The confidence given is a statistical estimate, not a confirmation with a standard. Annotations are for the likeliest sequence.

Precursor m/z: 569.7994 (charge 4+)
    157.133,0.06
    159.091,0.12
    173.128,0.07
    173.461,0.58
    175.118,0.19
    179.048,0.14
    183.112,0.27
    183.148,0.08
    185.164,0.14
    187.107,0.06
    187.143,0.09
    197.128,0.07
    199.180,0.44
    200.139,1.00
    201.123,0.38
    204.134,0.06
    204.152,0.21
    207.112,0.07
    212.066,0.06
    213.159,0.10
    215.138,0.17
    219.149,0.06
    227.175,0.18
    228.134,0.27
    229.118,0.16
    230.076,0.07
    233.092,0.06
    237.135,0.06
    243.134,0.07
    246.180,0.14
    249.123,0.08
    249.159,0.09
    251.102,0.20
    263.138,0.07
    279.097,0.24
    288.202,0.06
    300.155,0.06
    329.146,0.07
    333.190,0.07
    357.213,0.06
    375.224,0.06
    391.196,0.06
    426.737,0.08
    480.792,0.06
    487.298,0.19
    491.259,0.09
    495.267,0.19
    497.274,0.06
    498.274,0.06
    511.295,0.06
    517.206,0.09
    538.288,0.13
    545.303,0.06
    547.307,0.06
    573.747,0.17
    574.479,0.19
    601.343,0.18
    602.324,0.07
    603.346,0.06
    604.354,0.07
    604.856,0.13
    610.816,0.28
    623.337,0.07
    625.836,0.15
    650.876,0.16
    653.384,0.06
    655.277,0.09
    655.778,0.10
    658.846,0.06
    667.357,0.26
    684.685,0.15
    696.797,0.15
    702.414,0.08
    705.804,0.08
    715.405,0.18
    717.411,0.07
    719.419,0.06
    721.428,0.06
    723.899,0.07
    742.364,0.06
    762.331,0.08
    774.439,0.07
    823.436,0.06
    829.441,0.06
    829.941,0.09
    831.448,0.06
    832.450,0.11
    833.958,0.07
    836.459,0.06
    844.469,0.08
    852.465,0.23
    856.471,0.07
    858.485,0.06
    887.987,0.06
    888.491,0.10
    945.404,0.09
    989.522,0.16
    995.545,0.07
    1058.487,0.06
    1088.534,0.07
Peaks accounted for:
175.118	y1
288.202	y2
487.298	y4
602.324	y5
715.405	y6
852.465	y7
426.737	y7^2
989.522	y8
495.267	y8^2
601.343	y10^2
650.876	y11^2
829.441	y14^2
228.134	b2
391.196	b3
200.139	a2
829.941	y14^2 M+1
First choice: NLYDIDNQVLVHHIDQALR
Confidence in the match: 99%
Alternatives: nothing close
PTMs: none
Elemental formula: C100H158N30O31
Theoretical neutral mass: 2275.1709 Da
Intensity explained: 25%
Neutral mass: 2275.168 Da

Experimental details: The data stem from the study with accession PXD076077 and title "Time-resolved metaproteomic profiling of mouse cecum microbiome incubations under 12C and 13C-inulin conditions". Cecal microbial cells incubated anaerobically at 37 °C in 10-fold diluted Gifu medium with 4 g/l inulin or U-13C-inulin; proteins trypsin-digested; label-free DDA LC-MS/MS on Orbitrap Fusion. Proteins were cut into peptides with trypsin. Spectra were recorded on Orbitrap Fusion using HCD fragmentation.